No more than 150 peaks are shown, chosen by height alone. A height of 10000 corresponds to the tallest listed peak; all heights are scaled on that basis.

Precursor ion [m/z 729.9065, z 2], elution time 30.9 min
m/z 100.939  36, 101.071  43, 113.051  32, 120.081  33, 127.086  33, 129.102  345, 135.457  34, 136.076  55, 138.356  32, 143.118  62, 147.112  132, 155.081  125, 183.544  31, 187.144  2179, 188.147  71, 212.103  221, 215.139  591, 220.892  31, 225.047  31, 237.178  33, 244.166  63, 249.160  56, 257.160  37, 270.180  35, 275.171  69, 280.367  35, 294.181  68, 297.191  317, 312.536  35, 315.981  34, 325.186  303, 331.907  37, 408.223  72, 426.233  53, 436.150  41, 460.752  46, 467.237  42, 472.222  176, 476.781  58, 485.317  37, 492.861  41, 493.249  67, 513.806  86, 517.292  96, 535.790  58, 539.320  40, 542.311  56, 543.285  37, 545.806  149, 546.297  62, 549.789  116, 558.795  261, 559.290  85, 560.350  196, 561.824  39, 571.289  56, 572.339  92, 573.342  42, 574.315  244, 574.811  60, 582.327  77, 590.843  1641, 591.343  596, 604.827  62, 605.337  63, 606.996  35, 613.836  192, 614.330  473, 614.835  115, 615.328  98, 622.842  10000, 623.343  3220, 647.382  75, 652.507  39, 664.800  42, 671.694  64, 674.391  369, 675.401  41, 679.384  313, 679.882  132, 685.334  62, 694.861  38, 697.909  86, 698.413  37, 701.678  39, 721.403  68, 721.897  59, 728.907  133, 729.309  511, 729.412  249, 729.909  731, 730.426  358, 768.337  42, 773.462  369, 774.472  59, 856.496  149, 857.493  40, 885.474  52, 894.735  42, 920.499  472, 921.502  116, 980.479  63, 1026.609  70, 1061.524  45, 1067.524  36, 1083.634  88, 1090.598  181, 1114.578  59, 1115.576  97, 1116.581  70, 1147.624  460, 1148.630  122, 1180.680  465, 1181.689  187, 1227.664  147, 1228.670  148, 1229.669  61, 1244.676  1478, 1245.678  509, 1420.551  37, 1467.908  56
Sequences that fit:
1. TLPGGIM[Oxidation]VNGSRLK	0.99
Modified residues: oxidation on M7
Monoisotopic mass: 1457.8024 Da
Bonds covered: 10 of 13
Taxon: Homo sapiens
Neutral mass: 1457.798 Da
Labelled peaks:
147.112	y1
560.350	y5
674.391	y6
773.462	y7
920.499	y8
460.752	y8^2
517.292	y9^2
1090.598	y10
545.806	y10^2
1147.624	y11
574.315	y11^2
1244.676	y12
622.842	y12^2
679.384	y13^2
215.139	b2
426.233	b5
539.320	b6
129.102	y1-H2O
485.317	y4-H2O
856.496	y8-CH4SO
1026.609	y10-CH4SO
513.806	y10-CH4SO^2
1180.680	y12-CH4SO
590.843	y12-CH4SO^2
613.836	y12-H2O^2
614.330	y12-NH3^2
647.382	y13-CH4SO^2
294.181	b3-H2O
408.223	b5-H2O
187.144	a2
697.909	precursor-CH4SO^2
729.909	precursor^2
127.086	int PG-CO
155.081	int PG
212.103	int PGG
325.186	int LPGG
472.222	int PGGIM[Oxidation]
571.289	int PGGIM[Oxidation]V
188.147	a2 M+1
591.343	y12-CH4SO^2 M+1
614.835	y12-NH3^2 M+1
623.343	y12^2 M+1
675.401	y6 M+1
679.882	y13^2 M+1
698.413	precursor-CH4SO^2 M+1
774.472	y7 M+1
857.493	y8-CH4SO M+1
921.502	y8 M+1
1148.630	y11 M+1
1181.689	y12-CH4SO M+1
1245.678	y12 M+1

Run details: Sample source (organism): Homo sapiens. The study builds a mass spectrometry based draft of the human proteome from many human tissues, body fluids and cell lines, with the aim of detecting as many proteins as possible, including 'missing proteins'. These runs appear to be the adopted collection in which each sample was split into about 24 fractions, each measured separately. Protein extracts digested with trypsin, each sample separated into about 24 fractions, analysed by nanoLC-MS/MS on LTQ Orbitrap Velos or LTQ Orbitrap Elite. Enzymatic digestion was performed using trypsin. Fragmentation | HCD.